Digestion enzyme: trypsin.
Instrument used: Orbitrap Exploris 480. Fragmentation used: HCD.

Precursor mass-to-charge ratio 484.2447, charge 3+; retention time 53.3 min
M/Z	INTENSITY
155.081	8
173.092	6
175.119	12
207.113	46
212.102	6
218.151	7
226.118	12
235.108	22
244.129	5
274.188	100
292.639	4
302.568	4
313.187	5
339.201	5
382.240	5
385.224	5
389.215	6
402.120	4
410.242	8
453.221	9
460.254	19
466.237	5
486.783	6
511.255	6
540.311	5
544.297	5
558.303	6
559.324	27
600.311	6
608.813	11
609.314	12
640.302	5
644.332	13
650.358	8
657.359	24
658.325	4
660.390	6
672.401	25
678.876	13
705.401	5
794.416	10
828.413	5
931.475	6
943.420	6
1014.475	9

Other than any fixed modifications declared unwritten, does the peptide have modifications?
No, nothing to report.

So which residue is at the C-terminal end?
Arginine (R)

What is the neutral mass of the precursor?
It comes to 1449.712 Da, via (m/z − 1.00728) × 3.

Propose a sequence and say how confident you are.
YAEDGDKLVADVR [firm]

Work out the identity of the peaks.
y1 175.119 | a2 207.113 | b2 235.108 | int. DK 244.129 | y2 274.188 | y3 389.215 | y4 460.254 | y9^2+ 486.783 | y10^2+ 544.297 | y5 559.324 | y11^2+ 608.813 | y11^2+ 13C 609.314 | y12^2+ 644.332 | y6 672.401

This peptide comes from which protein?
Uncharacterized protein (BV898_16258, A0A9X6NCX1, Hypsibius exemplaris), residues 114 to 126.

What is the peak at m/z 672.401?
The peak at m/z 672.401 belongs to y6, i.e. the last 6 residues (LVADVR), charge 1+.

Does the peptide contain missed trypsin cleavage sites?
Missed after K7; count 1.

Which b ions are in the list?
b2.